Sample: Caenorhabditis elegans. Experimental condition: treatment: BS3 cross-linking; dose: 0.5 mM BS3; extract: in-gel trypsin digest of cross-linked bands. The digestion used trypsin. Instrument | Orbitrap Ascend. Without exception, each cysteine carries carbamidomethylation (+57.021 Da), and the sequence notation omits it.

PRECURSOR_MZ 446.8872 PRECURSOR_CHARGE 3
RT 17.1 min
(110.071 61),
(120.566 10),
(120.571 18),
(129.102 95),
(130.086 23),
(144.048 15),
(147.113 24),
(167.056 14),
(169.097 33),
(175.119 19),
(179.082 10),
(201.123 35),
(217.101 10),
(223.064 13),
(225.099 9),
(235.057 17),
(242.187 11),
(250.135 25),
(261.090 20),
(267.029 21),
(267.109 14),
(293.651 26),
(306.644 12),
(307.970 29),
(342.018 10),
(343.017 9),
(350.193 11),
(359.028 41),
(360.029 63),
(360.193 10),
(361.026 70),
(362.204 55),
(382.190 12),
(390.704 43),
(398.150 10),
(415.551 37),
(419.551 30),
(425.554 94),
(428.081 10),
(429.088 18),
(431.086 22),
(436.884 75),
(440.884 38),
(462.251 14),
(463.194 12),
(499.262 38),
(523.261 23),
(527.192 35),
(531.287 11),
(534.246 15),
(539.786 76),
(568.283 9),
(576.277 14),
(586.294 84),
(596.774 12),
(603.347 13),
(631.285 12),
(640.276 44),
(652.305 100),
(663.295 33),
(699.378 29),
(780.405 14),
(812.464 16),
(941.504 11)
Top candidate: (+26.02)-SM(+15.99)HELISHGGTK - good
Calculated mass: 1337.6398 Da
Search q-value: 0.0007
Neutral mass: 1337.640 Da
Annotation:
- y1, 147.113
- y4, 362.204
- y5, 499.262
- y5++, 250.135
- y6, 586.294
- y6++, 293.651
- y7, 699.378
- y7++, 350.193
- y8, 812.464
- y9, 941.504
- y10++, 539.786
- y10+++, 360.193
- b2, 261.090
- b3, 398.150
- b4, 527.192
- b5, 640.276
- b11++, 596.774
- y1-H2O, 129.102
- y1-NH3, 130.086
- y6-H2O, 568.283
- y9-H2O++, 462.251
- b4-CH4SO, 463.194
- b5-CH4SO, 576.277
- parent-CH4SO+++, 425.554
- parent-H2O+++, 440.884
- imm(H), 110.071